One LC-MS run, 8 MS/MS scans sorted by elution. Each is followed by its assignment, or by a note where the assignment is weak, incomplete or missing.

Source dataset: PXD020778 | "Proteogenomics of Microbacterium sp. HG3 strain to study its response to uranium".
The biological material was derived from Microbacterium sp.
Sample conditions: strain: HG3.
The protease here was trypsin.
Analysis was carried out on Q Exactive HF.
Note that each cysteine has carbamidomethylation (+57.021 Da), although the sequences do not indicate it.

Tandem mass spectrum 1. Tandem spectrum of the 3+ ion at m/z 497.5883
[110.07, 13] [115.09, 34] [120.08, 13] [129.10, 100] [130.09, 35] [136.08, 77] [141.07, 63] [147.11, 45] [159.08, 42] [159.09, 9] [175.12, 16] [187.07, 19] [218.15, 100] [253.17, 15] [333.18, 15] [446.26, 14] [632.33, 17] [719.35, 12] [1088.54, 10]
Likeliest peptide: unknown

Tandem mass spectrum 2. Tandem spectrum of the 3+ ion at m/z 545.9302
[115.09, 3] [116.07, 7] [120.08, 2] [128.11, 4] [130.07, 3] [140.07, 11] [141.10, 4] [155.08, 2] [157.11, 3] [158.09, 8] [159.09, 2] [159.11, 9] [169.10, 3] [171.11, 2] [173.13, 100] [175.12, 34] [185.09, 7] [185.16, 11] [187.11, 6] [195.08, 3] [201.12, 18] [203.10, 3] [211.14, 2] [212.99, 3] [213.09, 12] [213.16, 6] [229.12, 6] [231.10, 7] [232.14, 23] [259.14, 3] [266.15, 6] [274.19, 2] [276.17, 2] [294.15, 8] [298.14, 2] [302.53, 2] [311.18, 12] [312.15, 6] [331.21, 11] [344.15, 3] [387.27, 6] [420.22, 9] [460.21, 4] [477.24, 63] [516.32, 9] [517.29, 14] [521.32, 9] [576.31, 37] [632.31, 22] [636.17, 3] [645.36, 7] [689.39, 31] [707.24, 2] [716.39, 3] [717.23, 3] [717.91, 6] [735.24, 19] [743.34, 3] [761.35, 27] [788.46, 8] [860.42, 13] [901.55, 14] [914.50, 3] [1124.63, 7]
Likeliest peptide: no confident match
A peptide near this m/z would explain some peaks: ETVEDWVGR [z=2] - 175.12 is y1 | 231.10 is b2 | 232.14 is y2 | 331.21 is y3 | 517.29 is y4 | 632.31 is y5 | 761.35 is y6 | 860.42 is y7

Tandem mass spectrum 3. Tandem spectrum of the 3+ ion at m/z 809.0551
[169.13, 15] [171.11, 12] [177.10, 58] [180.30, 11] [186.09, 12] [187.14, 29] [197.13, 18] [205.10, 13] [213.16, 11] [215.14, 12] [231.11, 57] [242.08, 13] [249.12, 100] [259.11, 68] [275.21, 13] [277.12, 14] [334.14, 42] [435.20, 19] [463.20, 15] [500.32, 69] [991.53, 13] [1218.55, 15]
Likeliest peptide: none found

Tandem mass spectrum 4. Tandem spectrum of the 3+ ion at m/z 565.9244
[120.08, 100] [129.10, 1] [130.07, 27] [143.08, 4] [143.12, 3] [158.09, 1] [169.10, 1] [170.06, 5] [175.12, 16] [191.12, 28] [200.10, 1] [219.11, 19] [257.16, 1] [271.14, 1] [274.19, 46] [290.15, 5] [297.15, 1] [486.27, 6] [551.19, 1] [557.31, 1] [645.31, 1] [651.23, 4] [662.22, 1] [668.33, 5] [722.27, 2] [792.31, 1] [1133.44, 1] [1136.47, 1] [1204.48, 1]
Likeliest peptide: unknown

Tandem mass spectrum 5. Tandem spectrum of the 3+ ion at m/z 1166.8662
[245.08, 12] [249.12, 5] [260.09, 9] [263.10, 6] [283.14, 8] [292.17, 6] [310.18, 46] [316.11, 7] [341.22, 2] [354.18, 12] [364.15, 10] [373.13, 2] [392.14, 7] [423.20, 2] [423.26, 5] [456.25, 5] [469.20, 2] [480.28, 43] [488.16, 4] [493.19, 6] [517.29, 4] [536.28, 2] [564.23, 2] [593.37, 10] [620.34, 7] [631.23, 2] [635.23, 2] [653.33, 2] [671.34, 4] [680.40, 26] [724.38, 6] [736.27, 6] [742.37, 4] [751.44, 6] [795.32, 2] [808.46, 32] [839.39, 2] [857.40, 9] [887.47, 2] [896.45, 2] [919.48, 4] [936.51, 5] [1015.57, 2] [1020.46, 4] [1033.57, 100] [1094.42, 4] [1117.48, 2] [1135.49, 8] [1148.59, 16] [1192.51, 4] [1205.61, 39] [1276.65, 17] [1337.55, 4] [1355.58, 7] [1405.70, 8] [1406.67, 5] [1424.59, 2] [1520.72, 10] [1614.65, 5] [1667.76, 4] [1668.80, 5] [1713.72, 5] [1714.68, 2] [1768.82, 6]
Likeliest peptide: no peptide assigned

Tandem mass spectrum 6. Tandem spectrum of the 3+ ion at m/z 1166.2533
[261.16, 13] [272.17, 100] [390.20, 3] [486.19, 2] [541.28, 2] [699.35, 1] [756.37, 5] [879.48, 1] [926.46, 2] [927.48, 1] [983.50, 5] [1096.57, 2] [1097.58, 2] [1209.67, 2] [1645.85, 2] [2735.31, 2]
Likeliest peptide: none found
A peptide near this m/z would explain some peaks: FLETGDTLTDDDLAAISAHDAILLGAVGGTPGDPR [z=3] - 261.16 is b2 | 272.17 is y2 | 390.20 is b3 | 541.28 is y5 | 756.37 is y8 | 926.46 is y10 | 1096.57 is y12

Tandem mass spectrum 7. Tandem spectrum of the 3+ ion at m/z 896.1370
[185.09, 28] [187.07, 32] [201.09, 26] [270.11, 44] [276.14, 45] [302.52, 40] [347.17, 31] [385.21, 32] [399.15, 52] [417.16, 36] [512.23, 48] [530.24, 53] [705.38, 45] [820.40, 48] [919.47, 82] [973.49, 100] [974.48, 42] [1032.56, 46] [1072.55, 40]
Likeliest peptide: no peptide assigned
A peptide near this m/z would explain some peaks: DATELISPESVAALQQLVDAGTLTDK [z=3] - 187.07 is b2 | 417.16 is b4 | 530.24 is b5 | 705.38 is y7 | 820.40 is y8 | 1032.56 is y10

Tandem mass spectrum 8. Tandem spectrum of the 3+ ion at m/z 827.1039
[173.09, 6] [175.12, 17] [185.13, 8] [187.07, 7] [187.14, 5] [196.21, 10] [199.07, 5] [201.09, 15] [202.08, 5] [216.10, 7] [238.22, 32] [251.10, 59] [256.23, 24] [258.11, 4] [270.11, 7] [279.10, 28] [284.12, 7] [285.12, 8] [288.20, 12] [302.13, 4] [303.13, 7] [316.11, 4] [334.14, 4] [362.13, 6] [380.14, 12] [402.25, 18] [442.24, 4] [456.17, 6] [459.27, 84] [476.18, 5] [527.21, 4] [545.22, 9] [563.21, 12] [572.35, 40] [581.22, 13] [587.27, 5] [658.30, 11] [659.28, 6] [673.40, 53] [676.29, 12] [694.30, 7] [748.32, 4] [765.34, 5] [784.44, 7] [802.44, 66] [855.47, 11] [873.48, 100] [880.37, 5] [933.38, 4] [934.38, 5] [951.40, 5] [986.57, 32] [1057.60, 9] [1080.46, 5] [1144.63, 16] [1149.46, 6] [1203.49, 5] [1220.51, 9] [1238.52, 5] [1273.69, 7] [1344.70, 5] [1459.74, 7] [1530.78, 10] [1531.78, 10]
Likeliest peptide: unassigned